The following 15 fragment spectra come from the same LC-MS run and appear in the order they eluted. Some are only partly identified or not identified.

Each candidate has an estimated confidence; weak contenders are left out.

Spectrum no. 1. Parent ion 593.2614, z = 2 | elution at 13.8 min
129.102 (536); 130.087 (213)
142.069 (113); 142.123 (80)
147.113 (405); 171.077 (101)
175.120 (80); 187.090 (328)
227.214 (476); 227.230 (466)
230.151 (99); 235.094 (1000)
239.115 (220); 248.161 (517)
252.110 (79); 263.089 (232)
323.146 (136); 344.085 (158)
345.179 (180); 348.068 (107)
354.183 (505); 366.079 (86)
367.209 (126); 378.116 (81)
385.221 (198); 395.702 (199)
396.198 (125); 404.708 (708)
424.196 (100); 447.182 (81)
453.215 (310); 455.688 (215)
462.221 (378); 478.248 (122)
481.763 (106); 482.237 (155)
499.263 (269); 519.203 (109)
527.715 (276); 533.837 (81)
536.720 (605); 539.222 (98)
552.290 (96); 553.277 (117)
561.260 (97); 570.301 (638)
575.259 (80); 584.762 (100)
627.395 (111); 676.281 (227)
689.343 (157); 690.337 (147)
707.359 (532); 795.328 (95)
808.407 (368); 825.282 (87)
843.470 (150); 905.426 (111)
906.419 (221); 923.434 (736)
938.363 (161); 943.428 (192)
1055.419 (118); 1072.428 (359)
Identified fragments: 129.102 [y1-H2O] | 130.087 [y1-NH3] | 147.113 [y1] | 230.151 [y2-H2O] | 235.094 [a2] | 239.115 [int TH] | 248.161 [y2] | 252.110 [int NH] | 263.089 [b2] | 323.146 [int HAN] | 345.179 [y6-H2O++] | 348.068 [int C[+45.9877]N[+0.9840]T-H2O] | 354.183 [y6++] | 366.079 [int C[+45.9877]N[+0.9840]T] | 367.209 [y3-H2O] | 378.116 [b3] | 385.221 [y3] | 395.702 [y7-H2O++] | 396.198 [y7-NH3++] | 404.708 [y7++] | 424.196 [int THAN] | 453.215 [y8-H2O++] | 462.221 [y8++] | 482.237 [y4-NH3] | 499.263 [y4] | 527.715 [y9-H2O++] | 536.720 [y9++] | 552.290 [y5-H2O] | 553.277 [y5-NH3] | 570.301 [y5] | 689.343 [y6-H2O] | 690.337 [y6-NH3] | 707.359 [y6] | 808.407 [y7] | 905.426 [y8-H2O] | 923.434 [y8] | 938.363 [b8] | 1072.428 [y9]
Call: LC[+45.9877]N[+0.9840]THANHTK
Confidence: 90%
Also possible: none found

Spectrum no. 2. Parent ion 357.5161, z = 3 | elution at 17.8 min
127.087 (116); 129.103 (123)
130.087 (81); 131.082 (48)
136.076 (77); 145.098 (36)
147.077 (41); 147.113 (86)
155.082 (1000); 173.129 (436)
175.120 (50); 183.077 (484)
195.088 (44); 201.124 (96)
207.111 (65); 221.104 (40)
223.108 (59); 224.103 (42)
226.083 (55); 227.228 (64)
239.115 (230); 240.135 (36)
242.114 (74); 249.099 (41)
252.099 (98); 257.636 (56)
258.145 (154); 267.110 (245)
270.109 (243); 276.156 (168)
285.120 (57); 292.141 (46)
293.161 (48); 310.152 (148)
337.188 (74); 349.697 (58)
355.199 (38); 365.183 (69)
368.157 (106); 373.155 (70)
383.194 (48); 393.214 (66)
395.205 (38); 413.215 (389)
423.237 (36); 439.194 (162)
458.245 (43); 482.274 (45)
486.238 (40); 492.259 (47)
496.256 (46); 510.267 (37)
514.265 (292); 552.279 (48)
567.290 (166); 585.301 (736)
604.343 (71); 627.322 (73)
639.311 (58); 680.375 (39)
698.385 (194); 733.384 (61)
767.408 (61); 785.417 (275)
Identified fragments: 129.103 [y1-H2O] | 130.087 [y1-NH3] | 147.113 [y1] | 207.111 [y3++] | 224.103 [int T[Dehydrated]AS-H2O] | 242.114 [int T[Dehydrated]AS] | 257.636 [y4++] | 258.145 [y2-H2O] | 276.156 [y2] | 292.141 [int ATH-H2O] | 310.152 [int ATH] | 349.697 [y6++] | 355.199 [int T[Dehydrated]ASL] | 368.157 [int THE] | 373.155 [b4] | 393.214 [y7++] | 395.205 [y3-H2O] | 413.215 [y3] | 423.237 [int LATH] | 439.194 [int ATHE] | 458.245 [a5] | 486.238 [b5] | 496.256 [y4-H2O] | 514.265 [y4] | 567.290 [y5-H2O] | 585.301 [y5] | 680.375 [y6-H2O] | 698.385 [y6] | 767.408 [y7-H2O] | 785.417 [y7]
Call: MT[Dehydrated]ASLATHEK
Confidence: 85%
Also possible: none found
Precursor mass error: +3.6 ppm; Matched intensity: 48%

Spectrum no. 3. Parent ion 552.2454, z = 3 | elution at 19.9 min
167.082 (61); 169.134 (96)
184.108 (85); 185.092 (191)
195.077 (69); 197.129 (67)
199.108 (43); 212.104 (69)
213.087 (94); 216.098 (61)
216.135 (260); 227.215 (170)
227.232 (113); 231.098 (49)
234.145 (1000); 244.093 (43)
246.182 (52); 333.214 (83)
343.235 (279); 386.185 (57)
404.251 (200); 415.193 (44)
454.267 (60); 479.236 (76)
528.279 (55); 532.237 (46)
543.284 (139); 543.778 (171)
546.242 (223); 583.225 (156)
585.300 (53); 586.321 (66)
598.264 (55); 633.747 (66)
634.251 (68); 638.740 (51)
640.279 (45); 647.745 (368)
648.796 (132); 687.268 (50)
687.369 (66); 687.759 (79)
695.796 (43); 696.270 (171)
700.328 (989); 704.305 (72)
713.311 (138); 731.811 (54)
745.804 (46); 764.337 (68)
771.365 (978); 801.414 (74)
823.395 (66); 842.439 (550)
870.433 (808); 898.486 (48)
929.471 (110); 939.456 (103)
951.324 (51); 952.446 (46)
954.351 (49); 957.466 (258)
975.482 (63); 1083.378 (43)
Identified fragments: 212.104 [b2-H2O] | 213.087 [b2-NH3] | 246.182 [y2] | 343.235 [y3] | 454.267 [y4-H2O] | 532.237 [y9-H2O++] | 546.242 [prec-H2O+++] | 586.321 [y5] | 598.264 [y10++] | 640.279 [y11-NH3++] | 648.796 [y11++] | 687.369 [y6] | 704.305 [y12-H2O++] | 713.311 [y12++] | 801.414 [y7] | 951.324 [b8-NH3] | 952.446 [y8]
Call: QTETNEENTNEPVK and a sodium ion in place of a proton (+21.982 Da), position not fixed by the fragments
Confidence: 90%
Also possible: none found

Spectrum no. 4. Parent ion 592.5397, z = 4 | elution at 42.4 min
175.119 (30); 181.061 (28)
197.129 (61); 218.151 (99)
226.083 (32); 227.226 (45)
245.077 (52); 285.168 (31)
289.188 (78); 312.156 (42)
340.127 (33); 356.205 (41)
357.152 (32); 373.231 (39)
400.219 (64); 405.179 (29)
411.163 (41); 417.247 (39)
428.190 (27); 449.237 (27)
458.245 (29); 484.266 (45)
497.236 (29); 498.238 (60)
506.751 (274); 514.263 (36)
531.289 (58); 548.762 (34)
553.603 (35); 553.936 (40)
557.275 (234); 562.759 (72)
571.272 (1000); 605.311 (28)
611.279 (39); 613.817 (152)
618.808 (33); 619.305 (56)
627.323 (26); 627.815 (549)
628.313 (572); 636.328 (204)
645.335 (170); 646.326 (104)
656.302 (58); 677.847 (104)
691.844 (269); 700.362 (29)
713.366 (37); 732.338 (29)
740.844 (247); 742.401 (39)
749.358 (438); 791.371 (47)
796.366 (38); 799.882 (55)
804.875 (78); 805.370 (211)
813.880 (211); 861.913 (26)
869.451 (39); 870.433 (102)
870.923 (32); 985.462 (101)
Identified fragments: no assignments
Call: no confident match

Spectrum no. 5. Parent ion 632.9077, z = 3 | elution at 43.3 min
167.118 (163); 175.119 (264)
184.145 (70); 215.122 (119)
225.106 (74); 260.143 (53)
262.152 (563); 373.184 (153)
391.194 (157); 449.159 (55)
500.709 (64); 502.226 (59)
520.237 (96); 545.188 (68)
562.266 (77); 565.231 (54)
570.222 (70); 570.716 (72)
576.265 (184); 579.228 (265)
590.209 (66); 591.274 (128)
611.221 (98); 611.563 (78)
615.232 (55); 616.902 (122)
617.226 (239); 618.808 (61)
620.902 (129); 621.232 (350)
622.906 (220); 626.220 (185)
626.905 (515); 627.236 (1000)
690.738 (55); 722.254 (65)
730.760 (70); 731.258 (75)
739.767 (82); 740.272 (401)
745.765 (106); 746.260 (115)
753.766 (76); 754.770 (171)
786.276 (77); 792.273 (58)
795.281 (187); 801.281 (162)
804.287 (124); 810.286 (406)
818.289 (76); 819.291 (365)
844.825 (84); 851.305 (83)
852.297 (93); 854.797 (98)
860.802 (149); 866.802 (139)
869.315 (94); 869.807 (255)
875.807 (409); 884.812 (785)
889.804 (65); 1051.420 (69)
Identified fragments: 175.119 [y1] | 260.143 [b2] | 262.152 [y2] | 373.184 [y3-H2O] | 391.194 [y3] | 449.159 [b8-H2O++] | 502.226 [y4-H2O] | 520.237 [y4] | 570.222 [b10-H2O++] | 570.716 [b10-NH3++] | 579.228 [b10++] | 590.209 [y15+++] | 591.274 [y5] | 626.905 [prec-H2O+++] | 627.236 [prec-NH3+++] | 690.738 [y12++] | 722.254 [y6-H2O] | 740.272 [y6] | 745.765 [y13-H2O++] | 746.260 [y13-NH3++] | 753.766 [b13++] | 754.770 [y13++] | 818.289 [b14++] | 819.291 [y14++] | 851.305 [y7-H2O] | 869.315 [y7] | 875.807 [y15-H2O++] | 884.812 [y15++] | 1051.420 [y9-H2O]
Call: KMEQESGSLEC[Methylthio]AEESR with a calcium ion in place of two protons (+37.947 Da); the site is not settled
Confidence: 40%
Also possible: none found

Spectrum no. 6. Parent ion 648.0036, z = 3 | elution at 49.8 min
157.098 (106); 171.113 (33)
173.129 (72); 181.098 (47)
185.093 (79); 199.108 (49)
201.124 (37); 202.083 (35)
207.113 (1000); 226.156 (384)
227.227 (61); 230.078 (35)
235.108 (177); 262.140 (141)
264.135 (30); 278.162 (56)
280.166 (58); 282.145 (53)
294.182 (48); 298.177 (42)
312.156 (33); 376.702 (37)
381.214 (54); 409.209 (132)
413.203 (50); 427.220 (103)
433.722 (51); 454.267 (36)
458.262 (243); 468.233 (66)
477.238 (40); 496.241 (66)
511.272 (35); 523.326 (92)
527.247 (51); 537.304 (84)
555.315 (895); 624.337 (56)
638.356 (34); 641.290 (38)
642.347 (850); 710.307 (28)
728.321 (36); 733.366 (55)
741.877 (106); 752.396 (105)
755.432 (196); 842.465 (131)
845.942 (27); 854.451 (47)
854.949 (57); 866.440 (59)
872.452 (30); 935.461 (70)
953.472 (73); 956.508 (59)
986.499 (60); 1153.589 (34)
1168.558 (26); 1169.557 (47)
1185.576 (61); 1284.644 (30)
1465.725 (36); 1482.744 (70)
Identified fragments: 157.098 [int SP-CO] | 171.113 [int PT-CO] | 173.129 [int TV-CO] | 181.098 [int PT-H2O] | 185.093 [int SP] | 199.108 [int PT] | 201.124 [int TV] | 202.083 [int NS] | 207.113 [a2] | 226.156 [int PK] | 230.078 [int N[Deamidated]N] | 235.108 [b2] | 262.140 [y2] | 264.135 [int SPP-H2O] | 278.162 [y5++] | 280.166 [int PTV-H2O] | 282.145 [int SPP] | 294.182 [int PPV] | 298.177 [int PTV] | 312.156 [int PVD] | 381.214 [int SPPV] | 409.209 [int PPVD] | 413.203 [int PTVN[Deamidated]] | 458.262 [y4] | 523.326 [int PKPTV] | 527.247 [int PTVN[Deamidated]N] | 537.304 [y5-H2O] | 555.315 [y5] | 624.337 [y6-H2O] | 638.356 [int PKPTVN[Deamidated]] | 641.290 [int PTVN[Deamidated]NN] | 642.347 [y6] | 733.366 [y14-NH3++] | 741.877 [y14++] | 755.432 [y7] | 842.465 [y8] | 845.942 [y16-NH3++] | 854.451 [y16++] | 854.949 [y16++ M+1] | 872.452 [b8] | 956.508 [y9] | 986.499 [b9] | 1168.558 [y11-NH3] | 1169.557 [b11-H2O] | 1185.576 [y11] | 1284.644 [y12] | 1465.725 [y14-NH3] | 1482.744 [y14]
Call: AYPKPTVN[Deamidated]NNSISPPVDK
Confidence: 90%
Also possible: AYPKPTVNN[Deamidated]NSISPPVDK [5%]
Positional isomers that this scan does not fully resolve.
Precursor mass error: +2.4 ppm; Matched intensity: 87%

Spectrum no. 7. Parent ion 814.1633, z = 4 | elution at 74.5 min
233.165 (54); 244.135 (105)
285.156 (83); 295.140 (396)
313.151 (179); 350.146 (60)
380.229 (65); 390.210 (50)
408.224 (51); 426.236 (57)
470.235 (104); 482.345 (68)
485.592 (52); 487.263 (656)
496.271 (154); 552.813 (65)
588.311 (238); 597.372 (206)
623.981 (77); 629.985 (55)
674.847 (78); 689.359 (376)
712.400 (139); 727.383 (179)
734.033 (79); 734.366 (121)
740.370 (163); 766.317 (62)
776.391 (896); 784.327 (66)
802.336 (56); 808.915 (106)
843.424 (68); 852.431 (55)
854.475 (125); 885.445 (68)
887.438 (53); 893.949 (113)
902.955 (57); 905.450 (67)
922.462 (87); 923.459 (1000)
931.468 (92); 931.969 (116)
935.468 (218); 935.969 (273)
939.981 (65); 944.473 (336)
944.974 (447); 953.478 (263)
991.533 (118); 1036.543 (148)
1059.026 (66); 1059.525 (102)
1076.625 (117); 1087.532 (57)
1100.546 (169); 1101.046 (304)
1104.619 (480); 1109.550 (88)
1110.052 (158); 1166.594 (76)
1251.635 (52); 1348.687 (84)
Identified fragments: 233.165 [b4-NH3++] | 244.135 [y5++] | 313.151 [int TPGG] | 350.146 [int PHD] | 390.210 [y4] | 426.236 [int PGGTL] | 470.235 [y5-NH3] | 482.345 [b4] | 487.263 [y5] | 496.271 [b9++] | 552.813 [b10++] | 588.311 [y6] | 597.372 [b5] | 674.847 [y14++] | 689.359 [y7] | 712.400 [b6] | 727.383 [b13++] | 776.391 [y8] | 808.915 [b14++] | 843.424 [b15-H2O++] | 852.431 [b15++] | 854.475 [b8] | 893.949 [b16-H2O++] | 902.955 [b16++] | 905.450 [y9-H2O] | 923.459 [y9] | 944.473 [b17-H2O++] | 944.974 [b17-H2O++ M+1] | 953.478 [b17++] | 991.533 [b9] | 1036.543 [y10] | 1059.026 [b20++] | 1059.525 [b20++ M+1] | 1076.625 [a10] | 1100.546 [b21-H2O++] | 1101.046 [b21-NH3++] | 1104.619 [b10] | 1109.550 [b21++] | 1110.052 [b21++ M+1] | 1251.635 [y13] | 1348.687 [y14]
Call: RVILN[Deamidated]DAAHLPHDYSTTPGGTLFSTTPGGTR
Confidence: 98%
Also possible: none found
Precursor mass error: +2.4 ppm; Matched intensity: 77%

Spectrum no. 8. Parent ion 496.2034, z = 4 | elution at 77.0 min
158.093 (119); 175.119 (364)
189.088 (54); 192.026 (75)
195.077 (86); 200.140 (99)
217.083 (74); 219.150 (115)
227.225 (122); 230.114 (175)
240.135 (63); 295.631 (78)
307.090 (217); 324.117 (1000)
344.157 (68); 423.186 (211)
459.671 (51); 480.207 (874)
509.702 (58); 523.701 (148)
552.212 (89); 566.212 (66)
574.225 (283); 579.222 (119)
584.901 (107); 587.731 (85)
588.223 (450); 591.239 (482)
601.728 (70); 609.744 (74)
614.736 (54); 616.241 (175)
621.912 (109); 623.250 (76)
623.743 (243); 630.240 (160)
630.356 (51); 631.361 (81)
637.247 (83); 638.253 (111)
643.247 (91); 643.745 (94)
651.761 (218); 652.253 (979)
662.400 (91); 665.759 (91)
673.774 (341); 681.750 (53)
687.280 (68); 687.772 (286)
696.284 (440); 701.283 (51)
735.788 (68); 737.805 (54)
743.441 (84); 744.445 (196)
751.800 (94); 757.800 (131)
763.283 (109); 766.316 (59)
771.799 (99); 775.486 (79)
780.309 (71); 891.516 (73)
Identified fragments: 158.093 [y1-NH3] | 175.119 [y1] | 230.114 [b2] | 307.090 [y2-NH3] | 324.117 [y2] | 344.157 [b3] | 423.186 [y3] | 480.207 [y4] | 591.239 [y5-NH3] | 681.750 [y12++] | 763.283 [y13++]
Call: TQNIYEMQEAGAQGVC[Methylthio]R and a calcium ion in place of two protons (+37.947 Da), position not fixed by the fragments
Confidence: 40%
Also possible: none found

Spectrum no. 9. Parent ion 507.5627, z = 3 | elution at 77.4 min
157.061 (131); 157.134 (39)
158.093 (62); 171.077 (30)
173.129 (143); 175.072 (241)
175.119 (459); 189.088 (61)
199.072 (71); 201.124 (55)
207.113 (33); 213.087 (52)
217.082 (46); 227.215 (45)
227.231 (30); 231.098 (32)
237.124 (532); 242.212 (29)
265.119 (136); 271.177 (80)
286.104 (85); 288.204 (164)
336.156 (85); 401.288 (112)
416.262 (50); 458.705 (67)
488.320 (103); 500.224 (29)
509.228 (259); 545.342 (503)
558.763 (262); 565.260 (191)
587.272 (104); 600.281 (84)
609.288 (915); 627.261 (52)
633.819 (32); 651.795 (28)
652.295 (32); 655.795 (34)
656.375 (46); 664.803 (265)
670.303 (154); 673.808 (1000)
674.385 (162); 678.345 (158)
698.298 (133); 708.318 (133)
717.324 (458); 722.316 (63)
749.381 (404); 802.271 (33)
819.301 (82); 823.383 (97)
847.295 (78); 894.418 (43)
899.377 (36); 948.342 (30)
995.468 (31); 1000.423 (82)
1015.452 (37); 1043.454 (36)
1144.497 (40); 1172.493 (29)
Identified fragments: no assignments
Call: none found

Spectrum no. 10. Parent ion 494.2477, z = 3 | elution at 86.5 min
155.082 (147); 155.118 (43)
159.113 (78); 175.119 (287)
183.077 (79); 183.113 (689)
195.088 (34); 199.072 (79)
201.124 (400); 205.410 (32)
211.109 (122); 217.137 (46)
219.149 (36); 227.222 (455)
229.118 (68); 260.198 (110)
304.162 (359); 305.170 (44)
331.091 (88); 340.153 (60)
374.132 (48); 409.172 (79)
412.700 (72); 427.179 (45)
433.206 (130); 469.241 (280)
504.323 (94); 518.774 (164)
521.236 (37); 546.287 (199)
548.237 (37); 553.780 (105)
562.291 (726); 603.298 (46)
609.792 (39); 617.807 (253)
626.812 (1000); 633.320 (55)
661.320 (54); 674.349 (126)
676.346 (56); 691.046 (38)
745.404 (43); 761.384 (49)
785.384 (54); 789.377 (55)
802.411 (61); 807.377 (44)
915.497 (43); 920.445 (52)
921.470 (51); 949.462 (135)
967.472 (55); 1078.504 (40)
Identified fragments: no assignments
Call: no reliable match

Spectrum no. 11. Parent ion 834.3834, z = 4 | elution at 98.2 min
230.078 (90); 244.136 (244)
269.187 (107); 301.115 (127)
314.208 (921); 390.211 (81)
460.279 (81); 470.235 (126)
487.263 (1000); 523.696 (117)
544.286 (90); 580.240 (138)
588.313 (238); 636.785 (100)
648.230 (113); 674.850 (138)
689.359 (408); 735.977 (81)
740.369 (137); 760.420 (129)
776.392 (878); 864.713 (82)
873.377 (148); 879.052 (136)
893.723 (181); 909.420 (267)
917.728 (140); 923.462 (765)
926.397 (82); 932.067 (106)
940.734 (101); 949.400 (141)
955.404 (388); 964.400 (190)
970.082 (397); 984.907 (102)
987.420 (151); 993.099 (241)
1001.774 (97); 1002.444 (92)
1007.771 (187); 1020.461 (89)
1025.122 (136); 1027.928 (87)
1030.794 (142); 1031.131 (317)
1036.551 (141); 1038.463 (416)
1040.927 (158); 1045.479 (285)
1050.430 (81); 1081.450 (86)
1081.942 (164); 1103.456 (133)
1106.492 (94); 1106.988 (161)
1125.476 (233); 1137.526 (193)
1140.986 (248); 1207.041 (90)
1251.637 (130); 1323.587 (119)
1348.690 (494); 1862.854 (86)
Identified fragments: no assignments
Call: none found

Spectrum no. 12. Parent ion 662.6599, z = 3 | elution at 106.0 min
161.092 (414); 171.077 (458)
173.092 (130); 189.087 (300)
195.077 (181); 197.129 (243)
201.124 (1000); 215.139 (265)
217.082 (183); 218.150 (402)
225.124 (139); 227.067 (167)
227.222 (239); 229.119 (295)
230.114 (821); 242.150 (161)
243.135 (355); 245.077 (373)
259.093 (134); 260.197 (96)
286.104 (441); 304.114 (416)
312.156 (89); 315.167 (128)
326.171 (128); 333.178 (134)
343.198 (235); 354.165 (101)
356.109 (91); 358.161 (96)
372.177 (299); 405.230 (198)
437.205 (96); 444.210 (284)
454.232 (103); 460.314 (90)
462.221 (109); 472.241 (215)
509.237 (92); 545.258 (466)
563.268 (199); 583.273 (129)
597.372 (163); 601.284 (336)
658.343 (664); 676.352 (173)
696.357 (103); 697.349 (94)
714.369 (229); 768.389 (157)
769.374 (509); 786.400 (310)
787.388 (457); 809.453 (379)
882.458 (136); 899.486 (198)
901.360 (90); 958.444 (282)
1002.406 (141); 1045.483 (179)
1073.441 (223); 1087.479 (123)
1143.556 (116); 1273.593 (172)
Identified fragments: no assignments
Call: no confident match

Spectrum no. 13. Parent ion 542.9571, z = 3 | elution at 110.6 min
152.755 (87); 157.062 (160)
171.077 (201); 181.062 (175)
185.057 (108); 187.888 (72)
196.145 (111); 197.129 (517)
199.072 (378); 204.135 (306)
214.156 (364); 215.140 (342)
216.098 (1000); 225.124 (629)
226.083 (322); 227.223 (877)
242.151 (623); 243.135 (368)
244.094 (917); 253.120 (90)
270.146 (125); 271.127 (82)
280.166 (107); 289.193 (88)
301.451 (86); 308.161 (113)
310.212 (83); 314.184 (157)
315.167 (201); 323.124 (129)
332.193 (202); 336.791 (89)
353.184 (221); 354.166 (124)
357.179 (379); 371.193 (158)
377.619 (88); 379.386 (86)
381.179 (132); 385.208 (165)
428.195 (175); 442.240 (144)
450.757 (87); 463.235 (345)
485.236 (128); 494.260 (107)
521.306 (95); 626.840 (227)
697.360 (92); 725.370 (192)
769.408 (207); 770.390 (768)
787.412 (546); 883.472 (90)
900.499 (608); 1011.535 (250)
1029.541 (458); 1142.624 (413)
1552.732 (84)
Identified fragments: 197.129 [int T[Dehydrated]L] | 204.135 [y2] | 214.156 [int LQ-CO] | 215.140 [int EL-CO] | 216.098 [a2] | 225.124 [int EL-H2O] | 226.083 [b2-H2O] | 242.151 [int LQ] | 243.135 [int EL] | 244.094 [b2] | 314.184 [y3-H2O] | 315.167 [y3-NH3] | 332.193 [y3] | 353.184 [int ELQ-H2O] | 357.179 [b3] | 371.193 [int ELQ] | 385.208 [y7-H2O++] | 442.240 [y8-NH3++] | 450.757 [y8++] | 463.235 [y4] | 485.236 [b4] | 626.840 [y11-H2O++] | 769.408 [y7-H2O] | 770.390 [y7-NH3] | 787.412 [y7] | 883.472 [y8-NH3] | 900.499 [y8] | 1011.535 [y9-H2O] | 1029.541 [y9] | 1142.624 [y10]
Call: NELQIELQT[Dehydrated]LMQGK
Confidence: 85%
Also possible: none found
Precursor mass error: +2.9 ppm; Matched intensity: 72%

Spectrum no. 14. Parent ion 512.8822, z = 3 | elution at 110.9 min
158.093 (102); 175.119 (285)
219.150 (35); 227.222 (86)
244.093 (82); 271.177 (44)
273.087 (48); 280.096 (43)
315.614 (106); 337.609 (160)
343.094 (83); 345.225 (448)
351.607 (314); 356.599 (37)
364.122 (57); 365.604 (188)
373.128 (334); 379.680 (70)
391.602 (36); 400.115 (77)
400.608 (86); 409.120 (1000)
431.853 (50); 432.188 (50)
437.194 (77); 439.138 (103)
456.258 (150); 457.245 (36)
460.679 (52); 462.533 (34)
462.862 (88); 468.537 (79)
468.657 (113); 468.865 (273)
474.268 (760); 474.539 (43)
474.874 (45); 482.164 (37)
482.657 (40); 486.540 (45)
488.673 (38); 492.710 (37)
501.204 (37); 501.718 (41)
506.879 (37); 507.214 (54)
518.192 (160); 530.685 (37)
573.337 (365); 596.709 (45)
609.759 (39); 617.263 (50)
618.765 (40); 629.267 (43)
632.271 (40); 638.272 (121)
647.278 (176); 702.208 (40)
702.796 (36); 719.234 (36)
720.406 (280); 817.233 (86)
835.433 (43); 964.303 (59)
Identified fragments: 158.093 [y1-NH3] | 175.119 [y1] | 244.093 [b2] | 271.177 [y2-NH3] | 345.225 [y3] | 431.853 [y11+++] | 432.188 [y11+++ M+1] | 456.258 [y4-H2O] | 457.245 [y4-NH3] | 474.268 [y4] | 474.539 [y12+++] | 474.874 [y12+++ M+1] | 492.710 [y8-H2O++] | 501.718 [y8++] | 506.879 [prec-H2O+++] | 507.214 [prec-H2O+++ M+1] | 518.192 [b5-NH3] | 573.337 [y5] | 609.759 [y10-H2O++] | 618.765 [y10++] | 638.272 [y11-H2O++] | 647.278 [y11++] | 702.208 [b6] | 702.796 [y12-NH3++] | 720.406 [y6] | 817.233 [b7] | 835.433 [y7] | 964.303 [b8]
Call: DQGSFEDFVEGLR and a calcium ion in place of two protons (+37.947 Da), position not fixed by the fragments
Confidence: 90%
Also possible: none found

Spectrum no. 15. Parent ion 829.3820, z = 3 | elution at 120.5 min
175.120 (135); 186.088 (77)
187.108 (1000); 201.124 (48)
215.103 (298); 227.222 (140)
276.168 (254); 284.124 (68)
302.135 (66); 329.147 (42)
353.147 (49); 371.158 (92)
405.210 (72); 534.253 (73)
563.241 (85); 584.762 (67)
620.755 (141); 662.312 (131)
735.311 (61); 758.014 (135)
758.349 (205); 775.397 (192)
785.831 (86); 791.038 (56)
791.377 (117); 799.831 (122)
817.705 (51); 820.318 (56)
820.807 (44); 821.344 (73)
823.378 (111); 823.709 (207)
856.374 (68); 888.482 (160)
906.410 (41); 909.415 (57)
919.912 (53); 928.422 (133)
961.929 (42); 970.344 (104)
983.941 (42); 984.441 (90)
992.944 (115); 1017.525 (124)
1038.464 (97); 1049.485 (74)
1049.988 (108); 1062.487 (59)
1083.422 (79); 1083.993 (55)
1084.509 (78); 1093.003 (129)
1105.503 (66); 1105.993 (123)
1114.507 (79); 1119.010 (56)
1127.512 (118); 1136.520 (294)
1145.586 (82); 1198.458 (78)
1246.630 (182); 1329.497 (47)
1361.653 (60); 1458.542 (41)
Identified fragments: 175.120 [y1] | 187.108 [a2] | 201.124 [int SL] | 215.103 [b2] | 276.168 [y2] | 284.124 [b3-H2O] | 302.135 [b3] | 371.158 [b4-H2O] | 405.210 [y3] | 534.253 [y4] | 662.312 [y5] | 758.014 [y19+++] | 758.349 [y19+++ M+1] | 775.397 [y6] | 791.038 [y20+++] | 791.377 [y20+++ M+1] | 823.378 [prec-H2O+++] | 823.709 [prec-NH3+++] | 888.482 [y7] | 919.912 [y15-NH3++] | 928.422 [y15++] | 983.941 [y16-H2O++] | 984.441 [y16-NH3++] | 992.944 [y16++] | 1017.525 [y8] | 1049.485 [y17++] | 1049.988 [y17++ M+1] | 1083.993 [y18-H2O++] | 1093.003 [y18++] | 1127.512 [y19-H2O++] | 1136.520 [y19++] | 1145.586 [y9] | 1246.630 [y10]
Call: DVSSLESQLQDTQELLQEETR, carrying a potassium ion in place of a proton (+37.956 Da) at an undetermined site
Confidence: 90%
Also possible: none found

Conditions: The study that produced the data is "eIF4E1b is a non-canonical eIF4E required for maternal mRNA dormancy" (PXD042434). The sample under study is from Danio rerio. The proteins had been digested by trypsin. Method used for fragmentation: HCD.